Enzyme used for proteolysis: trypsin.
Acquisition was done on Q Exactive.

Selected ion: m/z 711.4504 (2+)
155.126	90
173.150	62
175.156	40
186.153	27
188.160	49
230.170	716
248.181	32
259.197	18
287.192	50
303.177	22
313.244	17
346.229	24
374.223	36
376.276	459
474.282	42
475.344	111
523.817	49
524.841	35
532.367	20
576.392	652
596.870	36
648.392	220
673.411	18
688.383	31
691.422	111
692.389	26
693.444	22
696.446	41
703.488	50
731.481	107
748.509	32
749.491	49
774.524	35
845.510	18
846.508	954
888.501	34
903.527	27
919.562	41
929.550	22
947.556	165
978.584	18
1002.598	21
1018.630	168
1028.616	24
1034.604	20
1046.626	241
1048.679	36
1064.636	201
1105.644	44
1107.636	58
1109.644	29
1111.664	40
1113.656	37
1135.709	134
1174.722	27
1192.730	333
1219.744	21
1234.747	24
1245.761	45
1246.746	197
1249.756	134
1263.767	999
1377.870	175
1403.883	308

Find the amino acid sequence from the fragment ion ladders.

Given a precursor m/z of 711.4504 and a charge of 2+, the neutral mass equals 1420.886 Da.

The y series is read from the C-terminus and starts from water plus a proton (19.018):
y1 376.276: +357.258 = K(+229.16)
y2 475.344: +99.068 = V
y3 576.392: +101.048 = T
y4 691.422: +115.030 = D
y5 1048.679: +357.257 = K(+229.16)
y6 1135.709: +87.030 = S
Subtract the last y ion from the whole peptide (MH+): 286.18 = G with the terminal +229.16

From a start of one proton (1.007), the b ions read from the N-terminal end:
b1 287.192: +286.185 = G with the terminal +229.16
b2 374.223: +87.031 = S
b3 731.481: +357.258 = K(+229.16)
b4 846.508: +115.027 = D
b5 947.556: +101.048 = T
b6 1046.626: +99.070 = V
How far from the last b ion to MH+ minus water? 357.26 = K(+229.16)

The spectrum is assigned to [TMT6plex]-GSK[TMT6plex]DTVK[TMT6plex], calculated mass 1420.886 Da.

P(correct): 99%
Ions assigned: {"b4": 846.51, "tag ion": 230.17, "y3": 576.39, "y1": 376.28, "b6": 1046.63, "a6": 1018.63, "b5": 947.56, "y6": 1135.71, "y4": 691.42, "y2": 475.34, "b3": 731.48, "b1": 287.19, "a3": 703.49, "b6++": 523.82, "b5++": 474.28, "a5": 919.56, "b2": 374.22, "y5": 1048.68, "y5++": 524.84, "a2": 346.23, "b6-H2O": 1028.62, "b5-H2O": 929.55, "a1": 259.20, "y4-H2O": 673.41}